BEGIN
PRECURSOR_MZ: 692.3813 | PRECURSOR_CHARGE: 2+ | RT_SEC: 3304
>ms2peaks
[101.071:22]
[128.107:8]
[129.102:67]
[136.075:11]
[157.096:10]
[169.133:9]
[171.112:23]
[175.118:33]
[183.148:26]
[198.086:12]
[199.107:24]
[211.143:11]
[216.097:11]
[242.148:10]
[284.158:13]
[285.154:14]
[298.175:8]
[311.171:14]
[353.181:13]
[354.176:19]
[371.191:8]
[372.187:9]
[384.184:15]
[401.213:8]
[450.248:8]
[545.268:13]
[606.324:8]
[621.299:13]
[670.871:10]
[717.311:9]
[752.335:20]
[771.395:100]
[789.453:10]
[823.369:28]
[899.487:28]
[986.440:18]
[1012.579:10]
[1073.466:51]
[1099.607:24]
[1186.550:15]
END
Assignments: 175.118 y1 +R; 771.395 y6; 899.487 y7 +K; 450.248 y7^2; 1012.579 y8 +L; 1099.607 y9 +S; 157.096 b1 +[+43.0058]-I; 285.154 b2 +Q; 372.187 b3 +S; 354.176 b3-H2O; 129.102 a1; 198.086 internal QS-H2O; 216.097 internal QS; 242.148 internal QI; 353.181 internal EQI-H2O; 371.191 internal EQI; 101.071 Q immonium
Best candidate: [+43.0058]-IQSLKPEQIER, fairly high, 85%
PTMs: carbamylation on the N-terminus
Chemical formula: C59H102N18O20
Explained intensity: 53%
Cleavages seen: 6 of 10
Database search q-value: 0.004
Order not shown by the fragments: P6-E10

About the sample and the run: Material from Nitrospira moscoviensis was analysed. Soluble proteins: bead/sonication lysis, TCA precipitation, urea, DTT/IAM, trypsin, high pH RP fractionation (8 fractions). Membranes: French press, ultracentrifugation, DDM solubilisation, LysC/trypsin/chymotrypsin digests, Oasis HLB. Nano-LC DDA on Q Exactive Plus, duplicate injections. Sample conditions: run type: fraction series; strain: M-1; genome: NZ_CP011801.1; material: cells; medium: NOB mineral salts medium with nitrite; setting: membrane bioreactor, steady state; extract: soluble protein fraction, high pH reversed-phase fractionated; fraction: high pH fraction 3. Proteolysis was carried out with trypsin.